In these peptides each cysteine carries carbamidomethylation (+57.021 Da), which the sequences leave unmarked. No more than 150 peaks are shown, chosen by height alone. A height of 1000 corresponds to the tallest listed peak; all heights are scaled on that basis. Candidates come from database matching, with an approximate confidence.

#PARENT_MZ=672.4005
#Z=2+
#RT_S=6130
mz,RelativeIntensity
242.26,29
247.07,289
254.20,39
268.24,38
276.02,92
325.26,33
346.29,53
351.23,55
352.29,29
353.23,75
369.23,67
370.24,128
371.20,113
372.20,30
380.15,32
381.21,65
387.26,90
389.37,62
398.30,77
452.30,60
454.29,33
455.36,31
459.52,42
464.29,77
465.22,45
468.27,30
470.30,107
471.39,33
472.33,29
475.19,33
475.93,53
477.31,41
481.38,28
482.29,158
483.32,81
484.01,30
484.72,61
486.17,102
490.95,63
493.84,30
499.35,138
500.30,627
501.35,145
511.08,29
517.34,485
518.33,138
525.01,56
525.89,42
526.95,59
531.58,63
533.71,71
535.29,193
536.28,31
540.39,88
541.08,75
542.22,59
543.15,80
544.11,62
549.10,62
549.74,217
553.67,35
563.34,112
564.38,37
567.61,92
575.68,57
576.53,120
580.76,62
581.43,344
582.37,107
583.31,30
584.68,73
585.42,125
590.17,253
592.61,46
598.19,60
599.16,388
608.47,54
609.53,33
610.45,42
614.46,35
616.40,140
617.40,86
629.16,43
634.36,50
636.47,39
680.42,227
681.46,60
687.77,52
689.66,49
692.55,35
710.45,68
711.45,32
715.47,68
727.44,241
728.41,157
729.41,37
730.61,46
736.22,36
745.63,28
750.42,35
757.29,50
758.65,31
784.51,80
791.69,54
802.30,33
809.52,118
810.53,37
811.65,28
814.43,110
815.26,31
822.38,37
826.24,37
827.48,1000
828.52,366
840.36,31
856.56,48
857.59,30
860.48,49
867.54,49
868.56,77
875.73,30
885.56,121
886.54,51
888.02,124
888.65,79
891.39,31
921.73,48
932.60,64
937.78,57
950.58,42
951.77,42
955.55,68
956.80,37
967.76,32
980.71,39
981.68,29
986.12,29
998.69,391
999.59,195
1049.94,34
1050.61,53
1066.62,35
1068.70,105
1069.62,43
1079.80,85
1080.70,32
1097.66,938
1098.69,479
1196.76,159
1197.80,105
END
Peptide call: FKLQPLGTIVVE
Certainty: 98%
Calculated monoisotopic mass: 1342.7860 Da | Precursor mass error: +0.3 ppm | Intensity explained: 47% | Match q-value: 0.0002 | From protein: Cell polarity protein alp11 (alp11, Q10235) | Location: 71-82 | Protein's organism: Schizosaccharomyces pombe | Order taken from the database: F1-K2, V11-E12
Peaks accounted for: y8 827.48 | b10 1097.66 | b4-NH3 500.30 | b4 517.34 | b10 13C 1098.69 | b9 998.69 | y11 2+ or b11 2+ 599.16 | y8 13C 828.52 | y2 247.07 | b6 727.44 | b9 13C 999.59 | y11 or b11 1196.76 | b4-NH3 13C 501.35 | b4-H2O 499.35 | b4 13C 518.33 | b8 885.56 | y8-H2O 809.52 | y10 1068.70 | y6 617.40 | b7 784.51 | y9 955.55 | b6-NH3 710.45 | y10-H2O 1050.61 | y3 346.29 | b8 13C 886.54 | b8-H2O 867.54 | y10 13C 1069.62 | y8-H2O 13C 810.53 | b5 614.46 | b6-NH3 13C 711.45

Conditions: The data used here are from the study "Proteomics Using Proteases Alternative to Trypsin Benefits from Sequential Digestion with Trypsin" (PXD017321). This sample is of Schizosaccharomyces pombe OY26 origin. Recorded for this sample: strain: oy26; material: whole cell lysate; extract: in-gel digest with GluC. The proteins were cleaved with Glu-C. MS2 spectra: CID, acquired on LTQ Orbitrap Elite. Low-resolution MS/MS; allow 0.5 m/z on fragment masses.